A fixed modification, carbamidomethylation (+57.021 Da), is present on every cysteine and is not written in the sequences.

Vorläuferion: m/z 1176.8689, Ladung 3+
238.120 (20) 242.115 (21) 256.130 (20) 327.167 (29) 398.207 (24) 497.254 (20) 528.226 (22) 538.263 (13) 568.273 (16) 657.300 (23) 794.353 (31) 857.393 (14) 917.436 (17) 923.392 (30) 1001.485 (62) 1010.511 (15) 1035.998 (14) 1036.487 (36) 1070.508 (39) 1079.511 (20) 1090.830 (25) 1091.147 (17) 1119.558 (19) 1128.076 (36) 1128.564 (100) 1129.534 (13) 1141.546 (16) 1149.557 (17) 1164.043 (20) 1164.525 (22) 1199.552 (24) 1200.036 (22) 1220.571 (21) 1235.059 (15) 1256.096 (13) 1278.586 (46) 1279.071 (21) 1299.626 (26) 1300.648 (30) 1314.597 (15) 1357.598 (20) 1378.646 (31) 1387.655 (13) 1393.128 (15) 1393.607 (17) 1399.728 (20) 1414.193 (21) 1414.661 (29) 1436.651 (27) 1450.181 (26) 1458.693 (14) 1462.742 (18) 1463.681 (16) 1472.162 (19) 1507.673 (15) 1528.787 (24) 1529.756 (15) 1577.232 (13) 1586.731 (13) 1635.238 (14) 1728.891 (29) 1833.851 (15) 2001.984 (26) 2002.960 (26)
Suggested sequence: STAPSAAASASASAAASS[Phospho]PAGGGAEALELLEHCGVCR[Label:13C(6)]
Match probability: 0.95
Modifications: phosphorylation on S18 and a heavy SILAC label on R37; Theoretical neutral mass: 3527.5754 Da; Mass error: +2.7 ppm; Share of listed intensity explained: 47%; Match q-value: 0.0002; Protein: Transcription intermediary factor 1-beta (TRIM28, Q13263); Residues: 33-69; Organism: Homo sapiens; Measured neutral mass: 3527.585 Da; Stretches of unproven order: S1-A3, S5-A6, A8-S9, S11-S13, A15-S18, P19-A20, G21-E25, A26-L27, G34-R37
Marked peaks: 238.120 is int. APS-H2O; 242.115 is b3-H2O; 256.130 is int. APS; 327.167 is int. APSA; 398.207 is int. PSAAA; 497.254 is y4; 568.273 is b7-H2O; 657.300 is y5; 794.353 is y6; 917.436 is y17++; 923.392 is y7; 1001.485 is y19++; 1035.998 is y20-H3PO4++; 1036.487 is y8; 1079.511 is y21-H3PO4++; 1149.557 is y9; 1199.552 is y23++; 1235.059 is y24++; 1278.586 is y10; 1357.598 is y27++; 1387.655 is b32-H3PO4++; 1393.128 is y28++; 1436.651 is b32++; 1458.693 is y31-H3PO4++; 1462.742 is y12; 1472.162 is y30++; 1507.673 is y31++; 1586.731 is y33++; 1635.238 is y34++; 1833.851 is y17; 2001.984 is y19

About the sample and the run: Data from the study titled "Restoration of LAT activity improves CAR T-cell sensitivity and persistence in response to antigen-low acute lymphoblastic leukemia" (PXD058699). The sample comes from Homo sapiens. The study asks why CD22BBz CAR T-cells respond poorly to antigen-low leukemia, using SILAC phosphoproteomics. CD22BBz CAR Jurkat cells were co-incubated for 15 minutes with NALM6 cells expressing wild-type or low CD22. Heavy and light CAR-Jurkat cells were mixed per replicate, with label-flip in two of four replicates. SDS/TCEP lysis, SP3 digestion with Lys-C/trypsin, TiO2 then Fe-NTA phosphopeptide enrichment, high-pH C18 fractionation into 12 concatenated fractions; SILAC (light/medium/heavy) analysed on Q Exactive HF-X. Peptides were generated by digestion with trypsin. Mass spectrometer: Q Exactive HF-X. Fragmentation method: HCD.